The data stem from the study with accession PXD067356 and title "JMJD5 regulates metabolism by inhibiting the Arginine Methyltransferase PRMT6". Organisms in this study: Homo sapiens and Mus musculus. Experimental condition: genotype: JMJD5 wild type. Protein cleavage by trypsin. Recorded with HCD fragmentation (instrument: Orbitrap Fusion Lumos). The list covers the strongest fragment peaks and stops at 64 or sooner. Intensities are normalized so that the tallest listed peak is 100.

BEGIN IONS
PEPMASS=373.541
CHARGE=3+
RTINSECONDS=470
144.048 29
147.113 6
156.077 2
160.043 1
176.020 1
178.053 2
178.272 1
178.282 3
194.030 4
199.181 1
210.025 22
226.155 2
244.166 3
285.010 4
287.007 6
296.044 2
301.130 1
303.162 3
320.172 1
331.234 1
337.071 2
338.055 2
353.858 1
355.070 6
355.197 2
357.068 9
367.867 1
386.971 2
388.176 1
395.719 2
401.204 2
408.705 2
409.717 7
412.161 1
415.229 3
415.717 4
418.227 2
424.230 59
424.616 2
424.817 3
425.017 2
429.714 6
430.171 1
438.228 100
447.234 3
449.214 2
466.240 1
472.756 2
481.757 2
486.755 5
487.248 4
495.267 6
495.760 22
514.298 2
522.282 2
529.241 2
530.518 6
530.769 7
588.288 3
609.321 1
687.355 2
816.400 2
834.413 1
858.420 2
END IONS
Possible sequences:
- RYERVGGGPK (very strong, 99%)
Modifications: none | Molecular formula: C48H79N17O14 | Bond coverage: 8 of 9 | Order not shown by the fragments: none
Identified fragments:
| m/z | ion |
|---|---|
| 147.11 | y1 |
| 226.16 | y2-H2O |
| 244.17 | y2 |
| 303.16 | b4++ |
| 320.17 | b2 |
| 367.87 | prec-NH3+++ |
| 401.20 | b7-NH3++ |
| 409.72 | b7++ |
| 415.23 | y5 |
| 429.71 | b8-NH3++ |
| 438.23 | b8++ |
| 449.21 | b3 |
| 472.76 | y9-H2O++ |
| 481.76 | y9++ |
| 486.76 | b9++ |
| 514.30 | y6 |
| 588.29 | b4-NH3 |
| 687.36 | b5-NH3 |
| 858.42 | b8-NH3 |